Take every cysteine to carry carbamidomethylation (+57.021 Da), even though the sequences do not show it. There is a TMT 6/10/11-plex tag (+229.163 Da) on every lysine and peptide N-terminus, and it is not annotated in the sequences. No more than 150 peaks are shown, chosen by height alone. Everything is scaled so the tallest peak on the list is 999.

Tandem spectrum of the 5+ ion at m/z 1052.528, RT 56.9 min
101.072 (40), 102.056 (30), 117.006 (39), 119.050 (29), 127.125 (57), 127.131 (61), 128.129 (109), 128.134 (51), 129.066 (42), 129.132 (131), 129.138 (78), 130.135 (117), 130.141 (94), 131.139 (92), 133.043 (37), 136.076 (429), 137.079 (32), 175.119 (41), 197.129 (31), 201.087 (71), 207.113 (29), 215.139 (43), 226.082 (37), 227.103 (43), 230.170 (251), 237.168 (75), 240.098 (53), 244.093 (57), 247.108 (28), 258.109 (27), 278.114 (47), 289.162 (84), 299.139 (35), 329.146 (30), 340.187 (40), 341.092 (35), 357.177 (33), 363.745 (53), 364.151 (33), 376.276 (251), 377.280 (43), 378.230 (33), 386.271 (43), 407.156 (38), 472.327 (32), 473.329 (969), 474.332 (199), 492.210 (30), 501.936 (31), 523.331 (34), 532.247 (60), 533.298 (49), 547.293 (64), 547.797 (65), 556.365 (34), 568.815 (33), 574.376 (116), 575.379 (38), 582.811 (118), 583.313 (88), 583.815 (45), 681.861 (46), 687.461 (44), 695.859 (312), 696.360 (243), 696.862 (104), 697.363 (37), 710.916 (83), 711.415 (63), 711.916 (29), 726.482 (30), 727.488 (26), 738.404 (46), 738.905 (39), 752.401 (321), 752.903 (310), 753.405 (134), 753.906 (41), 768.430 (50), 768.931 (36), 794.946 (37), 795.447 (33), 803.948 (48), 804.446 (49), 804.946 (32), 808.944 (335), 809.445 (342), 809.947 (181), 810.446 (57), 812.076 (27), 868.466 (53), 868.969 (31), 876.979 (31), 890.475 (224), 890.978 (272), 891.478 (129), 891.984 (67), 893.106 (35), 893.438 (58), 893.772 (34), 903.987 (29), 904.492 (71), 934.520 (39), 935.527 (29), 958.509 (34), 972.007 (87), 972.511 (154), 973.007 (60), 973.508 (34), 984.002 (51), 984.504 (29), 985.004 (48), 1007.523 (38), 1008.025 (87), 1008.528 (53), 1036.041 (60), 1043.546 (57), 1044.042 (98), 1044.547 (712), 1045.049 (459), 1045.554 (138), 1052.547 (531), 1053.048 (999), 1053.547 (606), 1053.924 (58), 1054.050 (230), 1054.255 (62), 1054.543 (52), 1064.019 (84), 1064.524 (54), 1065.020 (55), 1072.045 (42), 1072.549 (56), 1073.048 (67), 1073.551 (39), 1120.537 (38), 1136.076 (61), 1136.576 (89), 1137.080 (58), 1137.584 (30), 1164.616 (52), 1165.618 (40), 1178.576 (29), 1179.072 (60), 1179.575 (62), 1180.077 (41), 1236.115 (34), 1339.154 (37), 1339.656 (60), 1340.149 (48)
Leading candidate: RHPYFYAPELLYYAEQYNEILTQCCAEADKESCLTPK
Certainty: 99%
PTMs: only the fixed ones
Elemental formula: C228[13C]12H360N53[15N]3O70S3
Bonds covered: 27 of 36
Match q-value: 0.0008
From protein: Albumin (Alb, P07724)
Species: Mus musculus
Neutral mass: 5257.604 Da
Peak annotations: 473.33 [y2], 136.08 [immonium Y], 809.45 [b11++ isotope], 808.94 [b11++], 752.40 [b10++], 695.86 [b9++], 752.90 [b10++ isotope], 890.98 [b12++ isotope], 376.28 [y1], 230.17 [cleaved tag], 696.36 [b9++ isotope], 890.48 [b12++], 474.33 [y2 isotope], 809.95 [b11++ 2nd isotope], 972.51 [b13++ isotope], 753.41 [b10++ 2nd isotope], 129.13 [reporter ion], 891.48 [b12++ 2nd isotope], 582.81 [b7++], 130.14 [reporter ion], 574.38 [y3], 128.13 [reporter ion], 696.86 [b9++ 2nd isotope], 130.14 [reporter ion], 131.14 [reporter ion], 1136.58 [b16++ isotope], 583.31 [b7++ isotope], 972.01 [b13++], 1008.03 [b14++ isotope], 1064.02 [y14++], 710.92 [y8++], 129.14 [reporter ion], 237.17 [y2++], 201.09 [AE internal], 891.98 [b12++ 3rd isotope], 1073.05 [b15++ 2nd isotope], 547.80 [b6++ isotope], 547.29 [b6++], 711.42 [y8++ isotope], 1179.58 [y16++ 2nd isotope], 127.13 [reporter ion], 1136.08 [b16++], 973.01 [b13++ 2nd isotope], 1179.07 [y16++ isotope], 1339.66 [b19++ isotope], 893.44 [b19+++ isotope], 1137.08 [b16++ 2nd isotope], 127.13 [reporter ion], 244.09 [NE internal], 810.45 [b11++ 3rd isotope], 1072.55 [b15++ isotope], 1065.02 [y14++ 2nd isotope], 1064.52 [y14++ isotope], 240.10 [EQ-H2O internal], 868.47 [y11++], 1008.53 [b14++ 2nd isotope], 1164.62 [b7], 128.13 [reporter ion], 984.00 [y13++], 768.43 [y9++], 804.45 [y10++ isotope], 803.95 [y10++], 1340.15 [b19++ 2nd isotope], 985.00 [y13++ 2nd isotope], 278.11 [YN internal], 583.82 [b7++ 2nd isotope], 687.46 [y4], 386.27 [b1], 215.14 [LT internal], 377.28 [y1 isotope], 227.10 [PE internal], 1072.05 [b15++], 753.91 [b10++ 3rd isotope], 1180.08 [y16++ 3rd isotope], 340.19 [PEL internal], 101.07 [immonium Q], 1165.62 [b7 isotope], 934.52 [y6], 1073.55 [b15++ 3rd isotope], 1007.52 [b14++], 407.16 [YNE internal], 575.38 [y3 isotope], 1339.15 [b19++], 133.04 [immonium C(cam)], 794.95 [y10-H2O++], 697.36 [b9++ 3rd isotope], 226.08 [NE-H2O internal], 768.93 [y9++ isotope], 893.11 [b19+++], 973.51 [b13++ 3rd isotope], 893.77 [b19+++ 2nd isotope], 523.33 [b2], 556.37 [y3-H2O], 357.18 [NEI internal], 364.15 [YAE internal], 795.45 [y10-H2O++ isotope], 137.08 [immonium Y isotope], 804.95 [y10++ 2nd isotope], 197.13 [LT-H2O internal], 868.97 [y11++ isotope], 501.94 [b10+++], 329.15 [AEQ internal], 492.21 [YAEQ internal], 1137.58 [b16++ 3rd isotope], 102.06 [immonium E], 935.53 [y6 isotope], 711.92 [y8++ 2nd isotope], 984.50 [y13++ isotope], 903.99 [y12++], 1178.58 [y16++], 258.11 [EQ internal], 812.08 [b17+++]

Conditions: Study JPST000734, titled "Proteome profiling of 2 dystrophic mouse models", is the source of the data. Organism(s): Mus musculus. Recorded for this sample: strain: C57BL/6 background; material: tibialis anterior muscle; health: mixed: healthy and Duchenne muscular dystrophy models; time: 16 weeks of age; multiplexed genotypes: wild type, mdx, mdx52 (3 mice each); fraction: IEF fraction 69. Digestion enzyme: trypsin. The spectra come from Q Exactive, and fragmentation was by HCD.